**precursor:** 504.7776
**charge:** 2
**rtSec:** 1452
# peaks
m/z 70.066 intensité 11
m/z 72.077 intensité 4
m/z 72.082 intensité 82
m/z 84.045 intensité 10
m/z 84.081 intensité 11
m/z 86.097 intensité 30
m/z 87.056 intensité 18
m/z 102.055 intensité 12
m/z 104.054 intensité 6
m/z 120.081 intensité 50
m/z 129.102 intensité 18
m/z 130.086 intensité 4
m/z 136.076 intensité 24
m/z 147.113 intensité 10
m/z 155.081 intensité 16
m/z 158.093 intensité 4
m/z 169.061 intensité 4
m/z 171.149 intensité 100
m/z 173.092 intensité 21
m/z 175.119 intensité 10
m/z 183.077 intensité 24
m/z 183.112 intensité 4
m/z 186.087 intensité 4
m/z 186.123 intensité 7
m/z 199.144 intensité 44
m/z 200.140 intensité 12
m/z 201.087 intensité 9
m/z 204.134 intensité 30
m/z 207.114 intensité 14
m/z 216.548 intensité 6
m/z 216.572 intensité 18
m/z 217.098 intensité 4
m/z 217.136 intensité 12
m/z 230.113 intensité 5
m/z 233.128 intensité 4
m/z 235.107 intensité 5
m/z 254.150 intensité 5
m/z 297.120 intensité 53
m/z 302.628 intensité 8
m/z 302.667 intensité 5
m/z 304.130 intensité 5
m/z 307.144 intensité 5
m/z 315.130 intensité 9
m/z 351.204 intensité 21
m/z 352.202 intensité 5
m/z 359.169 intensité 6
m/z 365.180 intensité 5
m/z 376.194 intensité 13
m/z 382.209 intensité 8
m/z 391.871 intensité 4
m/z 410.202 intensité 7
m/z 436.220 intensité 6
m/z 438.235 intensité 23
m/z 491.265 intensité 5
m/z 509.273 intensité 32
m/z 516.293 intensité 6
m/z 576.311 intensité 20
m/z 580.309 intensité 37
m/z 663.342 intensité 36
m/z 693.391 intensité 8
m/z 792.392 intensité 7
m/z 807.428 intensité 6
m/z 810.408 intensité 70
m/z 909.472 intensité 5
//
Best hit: VVFSSLSNR
Est. probability: 99%
Modified residues: none; Calculated mass: 1007.5400 Da; Intensity explained: 49%; Protein: Actin interacting protein 1 (EmuJ_000994400, A0A068YBR6); Species: Echinococcus multilocularis; Precursor neutral mass: 1007.541 Da; Residues the ladder does not order: S5-L6, S7-N8
What each peak is: 72.082 (immonium V), 86.097 (immonium L/I), 87.056 (immonium N), 120.081 (immonium F), 158.093 (y1-NH3), 171.149 (a2), 175.119 (y1), 199.144 (b2), 207.114 (int FS-CO), 217.098 (int FS-H2O), 235.107 (int FS), 359.169 (y3-NH3), 376.194 (y3), 576.311 (y5), 663.342 (y6), 792.392 (y7-H2O), 810.408 (y7), 909.472 (y8)
Probably co-isolated: EANLAASFGK, charge 2, m/z 504.26; its peaks: 147.113 (y1), 201.087 (b2), 204.134 (y2), 315.130 (b3), 351.204 (y3), 438.235 (y4), 509.273 (y5), 580.309 (y6), 693.391 (y7)

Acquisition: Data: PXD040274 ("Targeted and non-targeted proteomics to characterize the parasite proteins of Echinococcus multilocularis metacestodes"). Material from Echinococcus multilocularis was analysed. Recorded for this sample: material: metacestode vesicle tissue; method: nanoLC C18, Q Exactive, data-dependent label-free. Proteolysis: trypsin. Fragment ions were generated by HCD.